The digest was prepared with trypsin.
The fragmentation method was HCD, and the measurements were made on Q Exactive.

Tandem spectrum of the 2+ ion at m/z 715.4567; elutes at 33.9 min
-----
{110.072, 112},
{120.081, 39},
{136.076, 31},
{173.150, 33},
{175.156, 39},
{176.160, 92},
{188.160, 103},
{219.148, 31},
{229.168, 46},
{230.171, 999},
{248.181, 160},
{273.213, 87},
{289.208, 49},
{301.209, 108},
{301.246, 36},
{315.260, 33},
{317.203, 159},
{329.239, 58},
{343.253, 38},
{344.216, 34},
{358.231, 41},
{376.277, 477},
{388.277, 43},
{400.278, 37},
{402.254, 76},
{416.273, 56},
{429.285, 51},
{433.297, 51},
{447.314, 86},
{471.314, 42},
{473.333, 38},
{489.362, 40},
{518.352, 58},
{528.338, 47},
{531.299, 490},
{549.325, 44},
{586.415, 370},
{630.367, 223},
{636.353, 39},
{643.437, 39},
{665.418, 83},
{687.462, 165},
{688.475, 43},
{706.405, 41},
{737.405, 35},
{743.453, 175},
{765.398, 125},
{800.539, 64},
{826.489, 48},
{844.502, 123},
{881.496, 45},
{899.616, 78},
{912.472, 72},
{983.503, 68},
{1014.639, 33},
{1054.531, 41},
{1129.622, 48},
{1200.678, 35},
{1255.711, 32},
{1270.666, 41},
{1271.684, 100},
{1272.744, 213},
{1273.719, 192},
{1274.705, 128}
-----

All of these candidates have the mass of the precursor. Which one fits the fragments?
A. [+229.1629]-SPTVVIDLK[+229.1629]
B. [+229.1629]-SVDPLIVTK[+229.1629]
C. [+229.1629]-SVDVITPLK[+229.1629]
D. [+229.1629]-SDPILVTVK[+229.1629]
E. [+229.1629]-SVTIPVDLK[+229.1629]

C

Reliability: firm, 99%
Labelled peaks: 230.17: cleaved tag; 531.30: b3; 376.28: y1; 586.42: y3; 630.37: b4; 743.45: b5; 687.46: y4; 317.20: b1; 844.50: b6; 899.62: y6; 800.54: y5; 416.27: b2; 289.21: a1; 826.49: b6-H2O; 388.28: a2; 489.36: y2; 1014.64: y7